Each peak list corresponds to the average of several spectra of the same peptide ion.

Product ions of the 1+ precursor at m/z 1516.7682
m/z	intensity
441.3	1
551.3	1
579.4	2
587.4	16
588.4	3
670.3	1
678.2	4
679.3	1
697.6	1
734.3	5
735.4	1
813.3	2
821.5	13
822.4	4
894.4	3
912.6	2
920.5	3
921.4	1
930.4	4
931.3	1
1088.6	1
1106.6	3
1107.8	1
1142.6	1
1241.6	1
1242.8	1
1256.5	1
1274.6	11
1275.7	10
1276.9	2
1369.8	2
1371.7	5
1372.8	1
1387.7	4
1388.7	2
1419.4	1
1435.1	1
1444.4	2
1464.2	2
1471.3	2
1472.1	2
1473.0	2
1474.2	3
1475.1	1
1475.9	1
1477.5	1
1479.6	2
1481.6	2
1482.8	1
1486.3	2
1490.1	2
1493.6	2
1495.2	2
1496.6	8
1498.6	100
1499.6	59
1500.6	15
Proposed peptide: ELPAWVSFPDVEK
Match confidence: 99%
Chemical formula: C72H105N15O21 | Theoretical neutral mass: 1515.7609 Da | Share of listed intensity explained: 53% | Bonds covered: 7 of 12 | From protein: Extended synaptotagmin-1 (Esyt1, Q9Z1X1) | Residues: 118-130
Fragment annotation: 587.4 -> y5, 588.4 -> y5 iso1, 734.3 -> y6, 735.4 -> y6 iso1, 821.5 -> y7, 822.4 -> y7 iso1, 920.5 -> y8, 921.4 -> y8 iso1, 1106.6 -> y9, 1274.6 -> y11, 1275.7 -> y11 iso1, 1387.7 -> y12, 1388.7 -> y12 iso1, 1498.6 -> precursor-H2O

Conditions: Taxonomy: Rattus norvegicus. Dissociation method: CID. MS2 resolution: low (0.5 m/z tolerance).